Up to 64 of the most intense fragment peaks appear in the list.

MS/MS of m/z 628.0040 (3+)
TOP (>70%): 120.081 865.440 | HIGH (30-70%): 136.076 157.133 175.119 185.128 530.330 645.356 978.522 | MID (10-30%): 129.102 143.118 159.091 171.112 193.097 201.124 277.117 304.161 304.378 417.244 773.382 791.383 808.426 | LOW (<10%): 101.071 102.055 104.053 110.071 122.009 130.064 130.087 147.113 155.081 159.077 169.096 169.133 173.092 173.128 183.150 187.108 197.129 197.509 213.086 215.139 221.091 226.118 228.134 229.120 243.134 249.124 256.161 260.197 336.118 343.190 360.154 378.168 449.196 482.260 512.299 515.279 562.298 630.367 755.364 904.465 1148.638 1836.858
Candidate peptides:
1. ALFETATGILGYDLLER, 0.99
Modifications: none
Chemical formula: C86H136N20O27
Precursor mass error: +1.0 ppm
Cleavages seen: 11 of 16
Identified fragments:
* 175.119 = y1
* 304.161 = y2
* 417.244 = y3
* 530.330 = y4
* 645.356 = y5
* 808.426 = y6
* 865.440 = y7
* 978.522 = y8
* 1148.638 = y10
* 185.128 = b2
* 791.383 = b8
* 904.465 = b9
* 773.382 = b8-H2O
* 157.133 = a2
* 143.118 = internal GI-CO
* 155.081 = internal TA-H2O
* 159.077 = internal TG
* 171.112 = internal GI
* 173.092 = internal TA
* 193.097 = internal GY-CO
* 201.124 = internal DL-CO
* 215.139 = internal LE-CO
* 221.091 = internal GY
* 229.120 = internal DL
* 243.134 = internal LE
* 249.124 = internal FE-CO
* 277.117 = internal FE
* 336.118 = internal GYD
* 360.154 = internal FET-H2O
* 378.168 = internal FET
* 102.055 = immonium E
* 120.081 = immonium F
* 136.076 = immonium Y

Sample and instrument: The origin of the sample is Prorocentrum donghaiense. Conditions of this sample: material: cells (field phytoplankton); setting: coastal sea, dinoflagellate bloom area; extract: tryptic peptides, high-pH reversed-phase fraction. Proteins were cut into peptides with trypsin. Fragmentation: HCD; instrument: Q Exactive HF.